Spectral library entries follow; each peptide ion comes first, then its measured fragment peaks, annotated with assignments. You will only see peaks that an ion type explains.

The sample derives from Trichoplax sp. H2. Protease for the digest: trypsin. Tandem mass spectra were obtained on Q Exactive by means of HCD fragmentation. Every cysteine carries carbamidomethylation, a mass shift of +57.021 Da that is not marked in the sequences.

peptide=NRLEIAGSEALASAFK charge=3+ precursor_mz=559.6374
  120.08 = 987 [imm(F)]
  129.10 = 1000 [y1-H2O]
  130.09 = 327 [y1-NH3]
  147.11 = 589 [y1]
  157.13 = 486 [int(IA-CO)]
  185.13 = 377 [int(IA)]
  189.09 = 67 [int(SE-CO)]
  191.12 = 77 [int(AF-CO)]
  199.07 = 215 [int(SE-H2O)]
  201.09 = 69 [int(EA)]
  217.08 = 226 [int(SE)]
  219.11 = 202 [int(AF)]
  271.15 = 70 [b2]
  294.18 = 359 [y2]
  365.22 = 108 [y3]
  377.18 = 69 [int(ASAF)]
  452.25 = 504 [y4]
  476.74 = 234 [b9-H2O(2+)]
  513.28 = 812 [b4]
  523.29 = 615 [y5]
  626.36 = 581 [b5]
  636.37 = 605 [y6]
  669.40 = 107 [a6]
  697.39 = 489 [b6]
  707.41 = 675 [y7]
  754.41 = 556 [b7]
  823.44 = 184 [b8-H2O]
  836.44 = 193 [y8]
  841.44 = 92 [b8]
  970.49 = 254 [b9]
  980.50 = 176 [y10]
  1041.53 = 199 [b10]
Match confidence: high

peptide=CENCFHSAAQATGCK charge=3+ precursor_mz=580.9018
  120.08 = 105 [imm(F)]
  129.10 = 1000 [y1-H2O]
  130.09 = 146 [y1-NH3]
  133.04 = 824 [a1]
  147.11 = 311 [y1]
  262.09 = 871 [a2]
  275.08 = 174 [int(NC)]
  290.08 = 217 [b2]
  307.14 = 215 [y2]
  364.16 = 375 [y3]
  424.64 = 117 [b6(2+)]
  465.21 = 477 [y4]
  515.73 = 181 [y10(2+)]
  536.25 = 757 [y5]
  647.26 = 139 [y6-NH3]
  717.78 = 114 [b13(2+)]
  718.30 = 118 [y7-NH3]
  726.30 = 212 [y13(2+)]
  735.33 = 340 [y7]
  781.82 = 97 [y14-H2O(2+)]
  806.37 = 195 [y8]
  893.40 = 386 [y9]
Match confidence: high

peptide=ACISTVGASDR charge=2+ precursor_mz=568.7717
  86.10 = 562 [imm(L/I)]
  129.07 = 21 [int(GA)]
  133.04 = 50 [imm(C(cam))]
  175.12 = 340 [y1]
  183.11 = 23 [int(IS-H2O)]
  201.12 = 43 [int(IS)]
  204.08 = 239 [a2]
  232.07 = 1000 [b2]
  345.16 = 146 [b3]
  377.18 = 52 [y3]
  448.21 = 90 [y4]
  505.23 = 395 [y5]
  604.30 = 244 [y6]
  687.34 = 31 [y7-H2O]
  705.35 = 173 [y7]
  774.37 = 36 [y8-H2O]
  792.38 = 677 [y8]
  905.47 = 329 [y9]
Match confidence: high